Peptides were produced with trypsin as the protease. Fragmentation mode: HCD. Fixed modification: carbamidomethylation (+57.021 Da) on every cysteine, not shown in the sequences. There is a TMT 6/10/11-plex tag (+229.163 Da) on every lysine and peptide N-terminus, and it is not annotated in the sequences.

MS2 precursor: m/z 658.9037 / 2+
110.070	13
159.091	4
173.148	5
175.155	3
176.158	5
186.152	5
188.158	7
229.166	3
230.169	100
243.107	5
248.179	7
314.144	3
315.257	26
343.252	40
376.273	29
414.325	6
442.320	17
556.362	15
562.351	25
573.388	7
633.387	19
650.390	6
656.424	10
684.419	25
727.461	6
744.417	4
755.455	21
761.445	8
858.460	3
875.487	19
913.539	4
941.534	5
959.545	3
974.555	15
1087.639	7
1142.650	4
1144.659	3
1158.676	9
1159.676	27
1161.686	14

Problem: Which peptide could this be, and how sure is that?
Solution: LVNQAWK (0.99)

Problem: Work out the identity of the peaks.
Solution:
- y1+ +K, 376.273
- y2+ +W, 562.351
- y3+ +A, 633.387
- y4+ +Q, 761.445
- y5+ +N, 875.487
- y6+ +V, 974.555
- b1+ +L, 343.252
- b2+ +V, 442.320
- b3+ +N, 556.362
- b4+ +Q, 684.419
- b5+ +A, 755.455
- b6+ +W, 941.534
- y4-NH3+, 744.417
- y5-NH3+, 858.460
- a1+, 315.257
- a2+, 414.325
- a4+, 656.424
- a5+, 727.461
- a6+, 913.539
- prec-NH3++, 650.390
- internal NQ, 243.107
- internal NQA, 314.144
- imm. W, 159.091
- cleaved tag, 230.169